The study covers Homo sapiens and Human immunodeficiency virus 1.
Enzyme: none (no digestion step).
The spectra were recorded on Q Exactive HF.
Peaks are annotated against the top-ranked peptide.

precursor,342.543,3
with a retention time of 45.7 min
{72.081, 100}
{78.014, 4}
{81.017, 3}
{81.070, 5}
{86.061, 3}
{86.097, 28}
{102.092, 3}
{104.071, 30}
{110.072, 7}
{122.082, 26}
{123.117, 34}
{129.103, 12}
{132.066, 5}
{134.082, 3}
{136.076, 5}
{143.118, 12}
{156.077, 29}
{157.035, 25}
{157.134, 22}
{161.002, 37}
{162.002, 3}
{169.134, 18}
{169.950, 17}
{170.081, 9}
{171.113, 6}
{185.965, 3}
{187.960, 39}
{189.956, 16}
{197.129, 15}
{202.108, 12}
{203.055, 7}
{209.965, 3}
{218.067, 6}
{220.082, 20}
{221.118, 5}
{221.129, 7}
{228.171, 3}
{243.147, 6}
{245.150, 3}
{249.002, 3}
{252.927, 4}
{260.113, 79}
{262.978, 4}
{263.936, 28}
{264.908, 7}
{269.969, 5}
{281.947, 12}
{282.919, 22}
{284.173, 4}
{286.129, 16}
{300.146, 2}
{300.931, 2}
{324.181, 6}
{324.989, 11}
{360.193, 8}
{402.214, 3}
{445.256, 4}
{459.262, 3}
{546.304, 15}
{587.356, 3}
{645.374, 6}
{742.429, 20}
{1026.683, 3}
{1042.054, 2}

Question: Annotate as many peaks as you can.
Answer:
y1+ +H	156.08
y2+ +K	284.17
y4+ +YV	546.30
y5+ +V	645.37
y6+ +P	742.43
b2+ +VA	171.11
a2+	143.12
internal PVY	360.19
internal PVYV	459.26
internal PVYVK	587.36
imm. V	72.08
imm. L/I	86.10
imm. H	110.07
imm. Y	136.08

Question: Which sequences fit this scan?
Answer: VAIPVYVKH (prob. 99%)

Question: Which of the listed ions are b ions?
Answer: b2.

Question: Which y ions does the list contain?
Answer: y1, y2, y4, y5 and y6.

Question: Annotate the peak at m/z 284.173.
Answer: At m/z 284.173 the ion is y2+, which denotes the last 2 residues (KH), charge 1+.

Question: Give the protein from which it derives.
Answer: AP-3 complex subunit mu-1 (AP3M1, Q9Y2T2, Homo sapiens), residues 270 to 278; it is shared, with other genes numbering 1.